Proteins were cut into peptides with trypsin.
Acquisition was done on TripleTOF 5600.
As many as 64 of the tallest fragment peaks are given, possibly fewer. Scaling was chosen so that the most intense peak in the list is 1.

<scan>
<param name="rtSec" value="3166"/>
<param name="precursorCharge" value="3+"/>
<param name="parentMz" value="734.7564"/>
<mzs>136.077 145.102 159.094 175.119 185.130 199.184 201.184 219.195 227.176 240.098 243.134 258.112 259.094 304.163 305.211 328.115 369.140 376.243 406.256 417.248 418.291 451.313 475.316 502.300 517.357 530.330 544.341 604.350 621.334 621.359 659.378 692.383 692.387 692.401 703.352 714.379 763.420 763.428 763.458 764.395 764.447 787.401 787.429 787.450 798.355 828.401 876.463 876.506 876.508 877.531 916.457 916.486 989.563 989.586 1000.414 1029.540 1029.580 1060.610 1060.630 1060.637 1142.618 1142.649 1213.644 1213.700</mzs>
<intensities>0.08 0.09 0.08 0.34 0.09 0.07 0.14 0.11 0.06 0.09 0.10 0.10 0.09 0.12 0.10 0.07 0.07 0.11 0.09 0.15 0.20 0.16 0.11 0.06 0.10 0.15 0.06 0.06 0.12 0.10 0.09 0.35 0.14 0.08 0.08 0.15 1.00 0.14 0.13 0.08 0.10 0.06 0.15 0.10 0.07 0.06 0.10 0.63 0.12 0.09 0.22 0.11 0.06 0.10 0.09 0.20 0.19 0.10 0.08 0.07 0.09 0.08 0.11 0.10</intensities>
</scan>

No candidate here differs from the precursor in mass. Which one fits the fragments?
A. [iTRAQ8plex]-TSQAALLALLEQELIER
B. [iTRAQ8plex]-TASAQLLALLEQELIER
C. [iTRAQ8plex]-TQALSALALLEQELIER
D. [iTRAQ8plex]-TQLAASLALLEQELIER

Choose A, [iTRAQ8plex]-TSQAALLALLEQELIER. Tally of matched b and y ions: 17 for A, 15 for B, 14 for C and 14 for D.

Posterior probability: 0.99
Explained peaks: y1 175.119; y2 304.163; tag ion 305.211; b1 406.256; y3 417.248; y4 530.330; b3 621.359; y5 659.378; b4 692.387; b5 763.428; y6 787.429; b6 876.508; y7 916.486; b7 989.586; y8 1029.540; b8 1060.630; y9 1142.649; y10 1213.700